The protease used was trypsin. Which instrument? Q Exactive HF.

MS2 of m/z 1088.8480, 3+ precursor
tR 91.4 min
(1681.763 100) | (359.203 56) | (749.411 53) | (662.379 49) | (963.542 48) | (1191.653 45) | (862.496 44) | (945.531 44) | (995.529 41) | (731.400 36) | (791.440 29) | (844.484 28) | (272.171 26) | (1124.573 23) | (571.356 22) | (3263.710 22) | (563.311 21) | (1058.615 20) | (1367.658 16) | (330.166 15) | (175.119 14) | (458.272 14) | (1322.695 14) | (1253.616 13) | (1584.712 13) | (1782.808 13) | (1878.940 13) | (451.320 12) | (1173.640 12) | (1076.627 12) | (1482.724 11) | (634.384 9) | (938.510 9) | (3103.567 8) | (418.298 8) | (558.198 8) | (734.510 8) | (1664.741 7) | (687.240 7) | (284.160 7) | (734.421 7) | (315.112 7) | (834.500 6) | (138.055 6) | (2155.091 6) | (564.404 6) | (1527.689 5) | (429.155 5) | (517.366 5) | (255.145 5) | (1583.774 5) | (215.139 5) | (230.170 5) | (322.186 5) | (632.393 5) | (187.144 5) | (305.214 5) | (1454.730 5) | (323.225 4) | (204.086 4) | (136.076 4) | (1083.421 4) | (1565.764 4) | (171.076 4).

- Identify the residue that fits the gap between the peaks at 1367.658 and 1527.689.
  The distance between the peaks is 160.031, which fits the residue mass of cysteine (C) with carbamidomethylation, 160.031.

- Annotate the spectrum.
  1681.76 y15; 359.20 y3; 749.41 b5; 662.38 b4; 963.54 b7; 1191.65 b9; 862.50 b6; 945.53 b7-H2O; 995.53 y9; 731.40 b5-H2O; 791.44 y7; 844.48 b6-H2O; 272.17 y2; 1124.57 y10; 571.36 y5; 563.31 b3; 1058.62 b8-H2O; 1367.66 y12; 330.17 internal TLD; 175.12 y1; 458.27 y4; 1322.70 b10; 1253.62 y11; 1584.71 y14; 1782.81 y16; 1173.64 b9-H2O; 1076.63 b8; 1482.72 b11; 634.38 a4; 938.51 y8; 558.20 internal PGC[Carbamidomethyl]NE; 1664.74 y15-NH3; 687.24 internal PGC[Carbamidomethyl]NEE; 284.16 internal VSP; 734.42 y6; 315.11 internal PGC[Carbamidomethyl]; 834.50 a6; 1527.69 y13; 429.16 internal PGC[Carbamidomethyl]N; 255.15 y2-NH3; 1583.77 b12; 215.14 internal LT; 187.14 internal LT-CO; 305.21 tag ion; 1454.73 a11; 136.08 Y immonium; 1565.76 b12-H2O

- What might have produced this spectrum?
    [TMTpro]-GSNVSLTLDMC[Carbamidomethyl]TPGC[Carbamidomethyl]NEEGFGYLVSPR, probability 0.99

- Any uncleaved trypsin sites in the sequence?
  The peptide contains none.

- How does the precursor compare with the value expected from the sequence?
  Using the theoretical m/z of 1088.8480, one obtains an error of 0.0 ppm.

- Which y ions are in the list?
  y1, y2, y3, y4, y5, y6, y7, y8, y9, y10, y11, y12, y13, y14, y15 and y16.

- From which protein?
  Tyrosine-protein phosphatase non-receptor type 5 (Ptpn5, P35234), residues 48 to 74.